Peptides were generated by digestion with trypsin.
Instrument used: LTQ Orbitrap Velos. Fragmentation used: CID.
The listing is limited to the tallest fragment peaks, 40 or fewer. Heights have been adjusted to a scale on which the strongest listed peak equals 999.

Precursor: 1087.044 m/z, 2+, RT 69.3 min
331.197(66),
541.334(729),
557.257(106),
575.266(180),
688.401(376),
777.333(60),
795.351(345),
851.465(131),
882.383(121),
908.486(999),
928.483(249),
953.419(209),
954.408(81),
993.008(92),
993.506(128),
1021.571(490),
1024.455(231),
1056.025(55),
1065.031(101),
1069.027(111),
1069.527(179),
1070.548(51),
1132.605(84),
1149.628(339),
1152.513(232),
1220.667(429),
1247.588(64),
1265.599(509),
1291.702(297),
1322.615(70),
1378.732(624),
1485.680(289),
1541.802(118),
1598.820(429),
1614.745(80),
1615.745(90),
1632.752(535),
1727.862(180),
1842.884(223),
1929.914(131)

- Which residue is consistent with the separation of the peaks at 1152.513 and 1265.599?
  That is a gap of 113.086, so it matches leucine or isoleucine (L/I) (residue mass 113.084).

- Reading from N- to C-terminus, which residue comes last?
  K = lysine.

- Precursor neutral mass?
  The value is 2172.073 Da, the product of (m/z − 1.00728) and 2.

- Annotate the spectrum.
    331.197 y3 +SPK
  541.334 y5 +PI
  688.401 y6 +F
  851.465 y7 +Y
  908.486 y8 +G
  1021.571 y9 +I
  1149.628 y10 +Q
  1220.667 y11 +A
  1291.702 y12 +A
  1378.732 y13 +S
  1541.802 y14 +Y
  1598.820 y15 +G
  1727.862 y16 +E
  928.483 y17²⁺ +K
  993.008 y18²⁺ +E
  575.266 b5
  795.351 b7 +GY
  882.383 b8 +S
  953.419 b9 +A
  1024.455 b10 +A
  1152.513 b11 +Q
  1265.599 b12 +I
  1322.615 b13 +G
  1485.680 b14 +Y
  1632.752 b15 +F
  1842.884 b17 +PI
  1929.914 b18 +S
  1132.605 y10-NH3
  557.257 b5-H2O
  777.333 b7-H2O
  1247.588 b12-H2O
  1614.745 b15-H2O
  993.506 y18²⁺+i
  1615.745 b15-H2O+i

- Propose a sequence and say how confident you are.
  TSEKEGYSAAQIGYFPISPK, near certain

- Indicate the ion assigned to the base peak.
  It is y8 at m/z 908.486: the last 8 residues (GYFPISPK), charge 1+.